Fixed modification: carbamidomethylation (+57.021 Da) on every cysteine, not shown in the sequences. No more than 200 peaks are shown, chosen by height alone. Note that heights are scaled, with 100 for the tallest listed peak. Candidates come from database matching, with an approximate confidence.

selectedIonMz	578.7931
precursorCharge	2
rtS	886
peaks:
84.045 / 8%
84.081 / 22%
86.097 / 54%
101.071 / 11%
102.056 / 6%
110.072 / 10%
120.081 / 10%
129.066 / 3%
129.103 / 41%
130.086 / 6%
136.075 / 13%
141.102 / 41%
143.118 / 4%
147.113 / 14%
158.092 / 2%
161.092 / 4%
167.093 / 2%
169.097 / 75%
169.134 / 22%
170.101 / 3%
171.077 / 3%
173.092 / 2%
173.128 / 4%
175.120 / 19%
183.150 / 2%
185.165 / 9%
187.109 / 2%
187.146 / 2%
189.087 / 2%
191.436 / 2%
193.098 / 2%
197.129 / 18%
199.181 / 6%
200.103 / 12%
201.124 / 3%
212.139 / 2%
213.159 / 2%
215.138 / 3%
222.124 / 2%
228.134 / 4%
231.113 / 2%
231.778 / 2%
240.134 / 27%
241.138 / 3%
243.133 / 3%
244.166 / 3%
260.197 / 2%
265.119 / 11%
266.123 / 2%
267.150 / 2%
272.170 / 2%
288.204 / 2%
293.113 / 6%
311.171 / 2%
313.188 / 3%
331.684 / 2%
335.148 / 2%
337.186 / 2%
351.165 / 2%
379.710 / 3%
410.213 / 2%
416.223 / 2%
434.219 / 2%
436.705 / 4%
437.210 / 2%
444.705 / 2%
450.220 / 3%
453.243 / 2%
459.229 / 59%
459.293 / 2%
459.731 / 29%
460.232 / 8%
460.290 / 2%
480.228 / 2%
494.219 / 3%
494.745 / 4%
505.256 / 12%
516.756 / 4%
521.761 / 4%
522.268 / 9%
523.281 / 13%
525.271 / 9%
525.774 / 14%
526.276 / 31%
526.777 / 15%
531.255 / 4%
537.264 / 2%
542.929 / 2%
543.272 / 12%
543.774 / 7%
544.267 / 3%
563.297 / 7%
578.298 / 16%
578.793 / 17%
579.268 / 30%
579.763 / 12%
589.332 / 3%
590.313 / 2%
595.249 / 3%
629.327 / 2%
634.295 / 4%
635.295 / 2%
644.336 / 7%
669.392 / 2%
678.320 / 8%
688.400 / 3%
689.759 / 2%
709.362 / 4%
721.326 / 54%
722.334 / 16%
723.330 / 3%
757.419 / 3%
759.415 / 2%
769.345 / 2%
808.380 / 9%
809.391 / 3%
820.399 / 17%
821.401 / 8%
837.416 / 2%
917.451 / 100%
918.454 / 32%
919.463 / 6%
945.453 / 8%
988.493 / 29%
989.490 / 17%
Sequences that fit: {"APAPVSEAVCR": "99%"}
Elemental formula: C48H81N15O16S; Precursor mass error: +0.9 ppm; Intensity explained: 55%; Backbone bonds with an ion: 10 of 10; Source protein: Calpastatin (CAST, P20810); Position in protein: 399-409; Organism: Homo sapiens; Neutral mass: 1155.572 Da; Order not fixed by the main ion series: none
Marked peaks: 175.120 = y1 | 335.148 = y2 | 434.219 = y3 | 505.256 = y4 | 634.295 = y5 | 721.326 = y6 | 820.399 = y7 | 917.451 = y8 | 459.229 = y8²⁺ | 988.493 = y9 | 494.745 = y9²⁺ | 543.272 = y10²⁺ | 169.097 = b2 | 240.134 = b3 | 337.186 = b4 | 523.281 = b6 | 158.092 = y1-NH3 | 450.220 = y8-H2O²⁺ | 222.124 = b3-H2O | 141.102 = a2 | 212.139 = a3 | 578.793 = precursor²⁺ | 169.134 = internal PV-CO | 187.109 = internal VS | 197.129 = internal PV | 84.045 = immonium E-H2O | 102.056 = immonium E | 170.101 = b2+i | 241.138 = b3+i | 459.731 = y8²⁺+i | 460.232 = y8²⁺+2i | 543.774 = y10²⁺+i | 635.295 = y5+i | 722.334 = y6+i | 821.401 = y7+i | 918.454 = y8+i | 919.463 = y8+2i | 989.490 = y9+i

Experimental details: Sample from Homo sapiens. Experimental condition: run type: fraction series; strain: MHCC97H; material: cells; health: hepatocellular carcinoma; method: Q Exactive, data-dependent LC-MS/MS; fraction: fraction 21. Fragmentation: HCD.